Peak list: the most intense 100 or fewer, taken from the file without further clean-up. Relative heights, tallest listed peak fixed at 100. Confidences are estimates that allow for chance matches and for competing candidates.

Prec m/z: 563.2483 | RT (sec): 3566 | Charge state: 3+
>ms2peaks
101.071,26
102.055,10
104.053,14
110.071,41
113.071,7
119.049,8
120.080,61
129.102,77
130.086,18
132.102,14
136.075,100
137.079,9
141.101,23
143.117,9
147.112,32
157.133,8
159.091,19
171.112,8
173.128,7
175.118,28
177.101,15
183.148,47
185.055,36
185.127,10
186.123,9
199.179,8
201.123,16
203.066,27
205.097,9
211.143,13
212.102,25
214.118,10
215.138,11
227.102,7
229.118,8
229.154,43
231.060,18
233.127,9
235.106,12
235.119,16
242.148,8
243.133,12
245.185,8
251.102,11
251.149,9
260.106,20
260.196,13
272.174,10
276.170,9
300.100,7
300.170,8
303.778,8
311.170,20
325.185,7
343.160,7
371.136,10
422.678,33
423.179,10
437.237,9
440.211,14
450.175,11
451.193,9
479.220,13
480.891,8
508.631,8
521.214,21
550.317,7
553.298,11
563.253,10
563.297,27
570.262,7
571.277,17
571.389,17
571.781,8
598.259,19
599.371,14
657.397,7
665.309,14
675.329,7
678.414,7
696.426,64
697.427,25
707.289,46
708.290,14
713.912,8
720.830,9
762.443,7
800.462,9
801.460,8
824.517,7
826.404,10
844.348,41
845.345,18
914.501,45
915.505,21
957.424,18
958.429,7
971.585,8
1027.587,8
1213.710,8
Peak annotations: y5 707.29; y6 844.35; immonium H 110.07; y6++ 422.68; y1 175.12; a2 203.07; immonium Q 101.07; y4 521.21; internal GMA 260.11; immonium W 159.09; y6 isotope 845.35; b2 231.06; y7 957.42; y9++ 571.28; y5 isotope 708.29; y11++ 665.31; immonium M 104.05; y7++ 479.22; y3 450.18; y6++ isotope 423.18; y12-NH3++ 720.83; y9++ isotope 571.78; y7 isotope 958.43
Possible identities:
* DDQGMALLHWAC(cam)DR: 0.99
PTMs: carbamidomethylation on C12 | Calculated mass: 1686.7243 Da | Explained intensity: 27% | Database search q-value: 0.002 | Order not shown by the fragments: G4-M5, A6-L7, C12-D13

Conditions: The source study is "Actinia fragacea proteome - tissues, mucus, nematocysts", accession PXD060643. Taxon: Actinia fragacea. The sample: extract: SDT buffer protein extract, trypsin digest. The digesting enzyme was trypsin. The fragmentation method was HCD, and the measurements were made on Q Exactive HF.